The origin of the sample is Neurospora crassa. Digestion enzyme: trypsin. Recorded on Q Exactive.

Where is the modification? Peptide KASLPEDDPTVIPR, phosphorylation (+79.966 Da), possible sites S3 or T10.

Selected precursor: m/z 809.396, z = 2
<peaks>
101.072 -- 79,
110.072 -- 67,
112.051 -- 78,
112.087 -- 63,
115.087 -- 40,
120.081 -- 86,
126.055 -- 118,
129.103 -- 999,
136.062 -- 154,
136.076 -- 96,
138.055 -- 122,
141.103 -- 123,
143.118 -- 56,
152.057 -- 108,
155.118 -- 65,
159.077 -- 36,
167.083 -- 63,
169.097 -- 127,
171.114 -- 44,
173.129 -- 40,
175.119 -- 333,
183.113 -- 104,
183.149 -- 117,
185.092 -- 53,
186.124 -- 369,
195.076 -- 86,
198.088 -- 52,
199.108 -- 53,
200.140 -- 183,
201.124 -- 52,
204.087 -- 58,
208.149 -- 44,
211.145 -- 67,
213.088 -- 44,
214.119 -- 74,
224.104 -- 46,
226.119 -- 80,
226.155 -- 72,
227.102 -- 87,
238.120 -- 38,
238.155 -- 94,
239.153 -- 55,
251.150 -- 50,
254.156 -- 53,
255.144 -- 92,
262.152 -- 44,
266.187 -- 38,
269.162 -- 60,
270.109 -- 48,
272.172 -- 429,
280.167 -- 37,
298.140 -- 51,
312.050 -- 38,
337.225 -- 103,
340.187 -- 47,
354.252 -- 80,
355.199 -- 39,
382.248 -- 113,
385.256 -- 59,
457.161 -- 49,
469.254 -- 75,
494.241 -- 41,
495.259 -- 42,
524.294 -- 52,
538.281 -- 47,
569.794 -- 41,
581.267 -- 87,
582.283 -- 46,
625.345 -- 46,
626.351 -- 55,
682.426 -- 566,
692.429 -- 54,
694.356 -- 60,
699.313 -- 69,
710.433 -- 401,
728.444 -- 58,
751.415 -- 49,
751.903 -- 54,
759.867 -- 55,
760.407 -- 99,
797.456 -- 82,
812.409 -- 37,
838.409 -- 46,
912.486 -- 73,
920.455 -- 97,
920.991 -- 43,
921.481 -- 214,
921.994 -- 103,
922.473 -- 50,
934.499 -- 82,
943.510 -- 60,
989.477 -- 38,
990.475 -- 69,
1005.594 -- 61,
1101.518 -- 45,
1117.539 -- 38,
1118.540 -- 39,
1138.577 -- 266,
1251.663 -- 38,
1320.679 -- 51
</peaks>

S3 is the modified position, so the peptide reads KAS[+79.9663]LPEDDPTVIPR. y6 at 682.426, y7 at 797.456 and y10 at 1138.577 will fit S3 but will not fit T10.

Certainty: very strong
Assigned peaks: y1 at 175.12, y2 at 272.17, y3 at 385.26, y6 at 682.43, y7 at 797.46, y8 at 912.49, y10 at 1138.58, y10(2+) at 569.79, y11 at 1251.66, b2 at 200.14, y2-17 at 255.14, y12-98 at 1320.68, b2-17 at 183.11, b3-98 at 269.16, b4-98 at 382.25, b8-98 at 838.41, p-98(2+) at 760.41, internal-LPE at 340.19, internal-PEDD at 457.16, immonium R-17 at 112.09